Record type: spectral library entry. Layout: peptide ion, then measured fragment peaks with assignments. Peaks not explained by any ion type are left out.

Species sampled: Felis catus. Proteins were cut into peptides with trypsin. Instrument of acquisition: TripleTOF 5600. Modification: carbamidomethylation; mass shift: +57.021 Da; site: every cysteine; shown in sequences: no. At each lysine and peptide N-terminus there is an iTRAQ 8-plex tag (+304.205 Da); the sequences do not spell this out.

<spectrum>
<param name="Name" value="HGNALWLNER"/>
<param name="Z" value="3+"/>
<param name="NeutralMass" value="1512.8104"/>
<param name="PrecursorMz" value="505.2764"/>
<ions>
  <ion mass="442.27" int="10000" ann="b1"/>
  <ion mass="110.07" int="7557" ann="imm H"/>
  <ion mass="717.37" int="4391" ann="y5"/>
  <ion mass="159.09" int="4044" ann="imm W"/>
  <ion mass="175.12" int="3459" ann="y1"/>
  <ion mass="531.29" int="3389" ann="y4"/>
  <ion mass="830.46" int="1403" ann="y6"/>
  <ion mass="401.18" int="1289" ann="y3-NH3"/>
  <ion mass="250.15" int="1204" ann="b2 2+"/>
  <ion mass="244.10" int="1148" ann="NE internal"/>
  <ion mass="585.34" int="1133" ann="a3"/>
  <ion mass="514.27" int="1114" ann="y4-NH3"/>
  <ion mass="357.18" int="951" ann="LNE internal"/>
  <ion mass="286.15" int="939" ann="y2-H2O"/>
  <ion mass="684.38" int="939" ann="b4"/>
  <ion mass="1072.56" int="910" ann="y9"/>
  <ion mass="418.20" int="902" ann="y3"/>
  <ion mass="414.28" int="862" ann="a1"/>
  <ion mass="901.49" int="858" ann="y7"/>
  <ion mass="172.07" int="735" ann="GN internal"/>
  <ion mass="228.13" int="653" ann="LN internal"/>
  <ion mass="613.34" int="653" ann="b3"/>
</ions>
</spectrum>
Probability correct: 0.99

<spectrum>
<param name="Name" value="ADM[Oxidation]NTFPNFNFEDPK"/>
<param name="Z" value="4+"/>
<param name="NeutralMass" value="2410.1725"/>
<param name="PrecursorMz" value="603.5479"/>
<ions>
  <ion mass="548.37" int="10000" ann="y2"/>
  <ion mass="491.28" int="4795" ann="b2"/>
  <ion mass="451.32" int="4755" ann="y1"/>
  <ion mass="376.25" int="3173" ann="b1"/>
  <ion mass="638.30" int="1301" ann="b3"/>
  <ion mass="752.35" int="963" ann="b4"/>
  <ion mass="473.22" int="949" ann="PNFN internal"/>
  <ion mass="771.39" int="949" ann="y10-NH3 2+"/>
  <ion mass="835.39" int="896" ann="b5-H2O"/>
  <ion mass="305.21" int="881" ann="tag ion"/>
  <ion mass="1000.46" int="746" ann="b6"/>
  <ion mass="853.41" int="677" ann="b5"/>
  <ion mass="983.45" int="509" ann="b6-NH3"/>
</ions>
</spectrum>
Probability correct: 0.99